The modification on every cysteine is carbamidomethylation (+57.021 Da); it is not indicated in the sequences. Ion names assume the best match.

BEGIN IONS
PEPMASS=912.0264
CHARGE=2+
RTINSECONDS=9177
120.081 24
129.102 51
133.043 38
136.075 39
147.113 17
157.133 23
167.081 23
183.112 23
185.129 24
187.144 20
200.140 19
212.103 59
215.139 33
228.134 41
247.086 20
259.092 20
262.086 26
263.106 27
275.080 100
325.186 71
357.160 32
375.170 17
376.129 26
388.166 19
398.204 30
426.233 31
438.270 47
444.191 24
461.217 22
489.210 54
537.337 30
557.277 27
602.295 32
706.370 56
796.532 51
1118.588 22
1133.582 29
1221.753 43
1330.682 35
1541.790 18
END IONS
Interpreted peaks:
  147.11 y1 +K
  796.53 y7
  1221.75 y11
  215.14 b2 +LT
  375.17 b3 +C
  489.21 b4 +N
  602.30 b5 +I
  129.10 y1-H2O
  357.16 b3-H2O
  187.14 a2
  461.22 a4
  325.19 int NIP
  376.13 int TCN
  388.17 int CNI
  426.23 int PNIT
  438.27 int IPNI
  537.34 int PLNIV
  133.04 C(cam) immonium
Putative peptide: LTCNIPNITPLNIVIK, probability 0.90
Modified residues: only the fixed ones
Elemental formula: C82H143N21O23S
Matched intensity: 47%
Bonds covered: 6 of 15
From protein: Nicotinate phosphoribosyltransferase (pncB, B4EVC0)
Location: 346-361
Organism: Proteus mirabilis
Order not shown by the fragments: L1-T2, P6-T9, P10-I15

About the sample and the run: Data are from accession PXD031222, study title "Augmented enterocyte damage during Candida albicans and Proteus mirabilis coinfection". Species in the dataset: Candida albicans and Proteus mirabilis HI4320. Experimental condition: strain: HI4320; medium: KBM cell culture medium; treatment: none (unconditioned medium); time: 5 h. Enzyme: trypsin. The mass spectrometer was Q Exactive HF.